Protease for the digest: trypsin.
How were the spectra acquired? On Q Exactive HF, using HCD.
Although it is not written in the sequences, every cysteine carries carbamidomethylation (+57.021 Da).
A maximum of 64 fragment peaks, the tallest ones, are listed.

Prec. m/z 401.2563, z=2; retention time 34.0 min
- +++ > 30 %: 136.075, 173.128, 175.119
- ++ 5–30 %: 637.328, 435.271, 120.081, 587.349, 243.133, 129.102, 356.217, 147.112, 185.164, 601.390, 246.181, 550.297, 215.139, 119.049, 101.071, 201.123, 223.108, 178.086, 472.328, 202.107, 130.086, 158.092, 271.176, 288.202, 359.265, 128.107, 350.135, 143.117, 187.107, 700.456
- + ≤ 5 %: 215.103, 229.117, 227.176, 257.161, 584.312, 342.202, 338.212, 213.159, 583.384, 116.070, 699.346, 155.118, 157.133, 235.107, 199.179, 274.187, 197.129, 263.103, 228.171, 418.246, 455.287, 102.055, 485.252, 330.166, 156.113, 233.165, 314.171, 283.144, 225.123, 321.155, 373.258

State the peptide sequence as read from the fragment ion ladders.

For the precursor at m/z 401.2563 in charge state 2+, the neutral mass is 800.498 Da.

Stepping through the y ions from the C-terminus, beginning from water plus a proton (19.018):
y1 147.112: +128.094 = K
y2 246.181: +99.069 = V
y3 359.265: +113.084 = L/I
y5 601.390: +242.125 = a gap (could be E + L/I, or K + N, in either order)
y6 700.456: +99.066 = V
Whole peptide (MH+) minus the last y ion: 101.05 = T

Starting from a proton (1.007), the b series reads from the N-terminus:
b2 201.123: +200.116 = a gap (could be L/I + S, or T + V, in either order)
b3 330.166: +129.043 = E

b 330.166 plus y 359.265 differs from the neutral mass plus two protons by 113.08 = L/I

Spectrum assigned to TVEILVK (calc. 800.501 Da). These steps cannot tell L from I.

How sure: very high
Identified fragments: 102.055: imm(E); 129.102: y1-H2O; 130.086: y1-NH3; 147.112: y1; 173.128: a2; 201.123: b2; 228.171: y2-H2O; 246.181: y2; 330.166: b3; 342.202: int VEI; 356.217: int EIL; 359.265: y3; 455.287: int VEIL; 583.384: y5-H2O; 601.390: y5; 700.456: y6